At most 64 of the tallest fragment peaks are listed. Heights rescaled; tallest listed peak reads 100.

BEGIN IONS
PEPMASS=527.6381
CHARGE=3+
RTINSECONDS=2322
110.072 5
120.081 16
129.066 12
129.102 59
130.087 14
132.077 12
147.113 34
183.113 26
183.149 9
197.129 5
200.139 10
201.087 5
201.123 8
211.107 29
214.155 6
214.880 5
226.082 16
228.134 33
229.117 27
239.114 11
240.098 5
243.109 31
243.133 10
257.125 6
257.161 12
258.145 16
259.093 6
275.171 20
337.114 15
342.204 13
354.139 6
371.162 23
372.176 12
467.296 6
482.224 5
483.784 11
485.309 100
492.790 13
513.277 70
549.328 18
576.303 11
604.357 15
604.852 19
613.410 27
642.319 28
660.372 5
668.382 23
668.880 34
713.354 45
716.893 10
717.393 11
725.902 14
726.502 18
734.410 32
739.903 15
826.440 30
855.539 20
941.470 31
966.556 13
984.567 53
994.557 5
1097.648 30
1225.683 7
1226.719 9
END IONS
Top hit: INQQIEELKPIQK
Match confidence: 0.99
Modifications: none | Elemental formula: C70H121N19O22 | Mass error: -0.6 ppm | Source protein: Microtubule-actin cross-linking factor 1 (A0A7M7Q4I4) | Location: 4906-4918 | Taxon: Nasonia vitripennis | Observed mass: 1579.892 Da | Stretches of unproven order: E7-L8, P10-I11
Explained peaks:
| m/z | ion |
|---|---|
| 129.102 | y1-H2O+ |
| 130.087 | y1-NH3+ |
| 147.113 | y1+ |
| 200.139 | a2+ |
| 211.107 | b2-NH3+ |
| 228.134 | b2+ |
| 243.109 | internal NQ |
| 243.133 | internal IE |
| 257.125 | internal QQ |
| 257.161 | y2-H2O+ |
| 258.145 | y2-NH3+ |
| 259.093 | internal EE |
| 275.171 | y2+ |
| 372.176 | internal IEE |
| 467.296 | y4-H2O+ |
| 483.784 | y8-H2O++ |
| 485.309 | y4+ |
| 492.790 | y8++ |
| 549.328 | y9++ |
| 604.357 | y10-H2O++ |
| 604.852 | y10-NH3++ |
| 613.410 | y5+ |
| 668.382 | y11-H2O++ |
| 668.880 | y11-NH3++ |
| 725.902 | y12-NH3++ |
| 734.410 | y12++ |
| 855.539 | y7+ |
| 966.556 | y8-H2O+ |
| 984.567 | y8+ |
| 1097.648 | y9+ |

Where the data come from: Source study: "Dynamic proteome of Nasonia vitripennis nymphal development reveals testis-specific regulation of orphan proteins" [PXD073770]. The origin of the sample is Nasonia vitripennis. The enzyme used for digestion was trypsin. Analysis was carried out on Q Exactive HF.